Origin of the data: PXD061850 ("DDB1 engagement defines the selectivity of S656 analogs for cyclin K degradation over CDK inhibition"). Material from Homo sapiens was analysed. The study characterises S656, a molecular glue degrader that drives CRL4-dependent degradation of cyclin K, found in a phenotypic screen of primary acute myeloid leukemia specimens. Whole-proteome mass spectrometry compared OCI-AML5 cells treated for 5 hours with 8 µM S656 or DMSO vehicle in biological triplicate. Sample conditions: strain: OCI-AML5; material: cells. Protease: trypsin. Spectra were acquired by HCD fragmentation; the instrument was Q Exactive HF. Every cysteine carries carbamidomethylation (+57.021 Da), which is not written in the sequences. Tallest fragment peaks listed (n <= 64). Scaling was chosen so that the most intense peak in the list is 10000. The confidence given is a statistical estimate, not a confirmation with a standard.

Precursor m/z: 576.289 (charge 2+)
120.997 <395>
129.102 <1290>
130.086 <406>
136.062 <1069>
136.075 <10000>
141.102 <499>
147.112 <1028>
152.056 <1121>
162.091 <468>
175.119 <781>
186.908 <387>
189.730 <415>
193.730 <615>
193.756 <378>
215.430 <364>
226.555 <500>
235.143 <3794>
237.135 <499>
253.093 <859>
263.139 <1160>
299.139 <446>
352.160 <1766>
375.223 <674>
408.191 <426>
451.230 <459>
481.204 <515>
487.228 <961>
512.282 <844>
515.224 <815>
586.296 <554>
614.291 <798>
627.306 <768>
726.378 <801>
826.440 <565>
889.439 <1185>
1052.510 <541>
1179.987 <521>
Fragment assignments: 136.08 Y immonium; 235.14 a_2; 352.16 int VDH; 129.10 y_1-H2O; 889.44 y_7; 263.14 b_2; 147.11 y_1; 253.09 int DH; 512.28 y_4; 515.22 int YVDH; 726.38 y_6; 627.31 y_5; 375.22 y_3; 1052.51 y_8; 481.20 int DHVE; 237.14 int HV; 451.23 int VDHV; 408.19 b_3-H2O; 130.09 y_1-NH3
Best match: VYYVDHVEK
Confidence: 99%
Lower-ranked matches: none
Elemental formula: C54H78N12O16
Bond coverage: 7 of 8
Taxon: Homo sapiens